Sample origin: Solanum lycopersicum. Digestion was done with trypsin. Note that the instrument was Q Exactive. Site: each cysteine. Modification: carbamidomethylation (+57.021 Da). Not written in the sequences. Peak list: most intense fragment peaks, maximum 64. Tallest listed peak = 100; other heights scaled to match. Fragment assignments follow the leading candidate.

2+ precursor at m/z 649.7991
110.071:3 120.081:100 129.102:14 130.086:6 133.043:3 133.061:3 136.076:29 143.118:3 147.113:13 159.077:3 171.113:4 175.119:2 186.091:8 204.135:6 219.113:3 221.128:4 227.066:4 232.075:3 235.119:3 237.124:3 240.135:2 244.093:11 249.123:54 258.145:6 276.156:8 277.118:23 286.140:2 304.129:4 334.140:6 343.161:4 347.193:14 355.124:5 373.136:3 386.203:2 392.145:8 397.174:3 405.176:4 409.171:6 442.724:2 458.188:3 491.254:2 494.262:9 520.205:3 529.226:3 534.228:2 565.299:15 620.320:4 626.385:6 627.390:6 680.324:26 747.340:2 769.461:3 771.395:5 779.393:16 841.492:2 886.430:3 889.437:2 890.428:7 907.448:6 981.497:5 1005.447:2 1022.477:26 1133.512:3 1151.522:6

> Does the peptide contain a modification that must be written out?
The answer is no.

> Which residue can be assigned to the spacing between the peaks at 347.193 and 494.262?
For a gap of 147.069, the match is phenylalanine (F), with residue mass 147.068.

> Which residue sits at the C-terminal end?
K, lysine.

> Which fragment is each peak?
y_1 +K 147.113, y_2 +E 276.156, y_3 +A 347.193, y_4 +F 494.262, y_5 +A 565.299, y_6 +D 680.324, y_7 +V 779.393, y_8 +Q 907.448, y_9 +D 1022.477, y_10 +E 1151.522, b_2 +FE 277.118, b_3 +D 392.145, b_4 +Q 520.205, y_1-H2O 129.102, y_1-NH3 130.086, y_2-H2O 258.145, y_8-H2O 889.437, y_8-NH3 890.428, y_10-H2O 1133.512, a_2 249.123, internal-AF 219.113, internal-DQ 244.093, internal-VDA 286.140, internal-DAF 334.140, internal-DQV 343.161, internal-EDQ-H2O 355.124, internal-EDQ 373.136, internal-DAFA 405.176, internal-DQVD 458.188, immonium F 120.081

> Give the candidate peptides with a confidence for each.
1) FEDQVDAFAEK (high)

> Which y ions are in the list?
y1, y2, y3, y4, y5, y6, y7, y8, y9 and y10.